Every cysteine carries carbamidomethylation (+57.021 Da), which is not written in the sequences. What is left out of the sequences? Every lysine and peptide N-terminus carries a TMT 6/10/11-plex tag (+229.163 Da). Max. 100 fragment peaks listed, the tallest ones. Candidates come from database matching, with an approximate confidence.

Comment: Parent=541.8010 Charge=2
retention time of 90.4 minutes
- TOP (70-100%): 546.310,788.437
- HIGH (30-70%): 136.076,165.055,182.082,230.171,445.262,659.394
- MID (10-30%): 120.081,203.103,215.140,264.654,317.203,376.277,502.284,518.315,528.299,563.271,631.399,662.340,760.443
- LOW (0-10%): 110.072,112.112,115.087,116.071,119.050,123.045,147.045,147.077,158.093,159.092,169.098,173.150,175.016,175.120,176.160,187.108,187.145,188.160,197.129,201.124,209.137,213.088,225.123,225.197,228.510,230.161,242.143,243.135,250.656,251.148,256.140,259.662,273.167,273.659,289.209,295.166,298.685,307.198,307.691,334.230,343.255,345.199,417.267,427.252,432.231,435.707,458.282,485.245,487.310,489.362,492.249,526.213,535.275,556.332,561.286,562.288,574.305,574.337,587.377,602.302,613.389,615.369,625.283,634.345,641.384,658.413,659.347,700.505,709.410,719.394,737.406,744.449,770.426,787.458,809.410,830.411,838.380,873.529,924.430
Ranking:
1. SQTIELY (prob. 99%)
PTMs: only the fixed ones
Precursor mass error: +1.5 ppm
Intensity explained: 62%
Cleavages seen: 6 of 6
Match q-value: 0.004
Protein: Regulatory protein ADR1 (ADR1, P07248)
Protein positions: 729-735
Precursor neutral mass: 1081.587 Da
Termini: one end was not made by the enzyme
Fragment matches: 182.082 (y1 +Y), 295.166 (y2 +L), 317.203 (b1 +S), 445.262 (b2 +Q), 546.310 (b3 +T), 659.394 (b4 +I), 788.437 (b5 +E), 427.252 (b2-H2O), 528.299 (b3-H2O), 641.384 (b4-H2O), 770.426 (b5-H2O), 289.209 (a1), 417.267 (a2), 518.315 (a3), 631.399 (a4), 760.443 (a5), 187.145 (TI-CO internal), 197.129 (TI-H2O internal), 215.140 (TI internal), 225.123 (IE-H2O internal), 243.135 (IE internal), 136.076 (immonium Y), 230.171 (whole tag)

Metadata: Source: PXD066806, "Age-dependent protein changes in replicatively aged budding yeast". The sample was obtained from Saccharomyces cerevisiae. Proteolysis was carried out with trypsin. Which instrument? Q Exactive.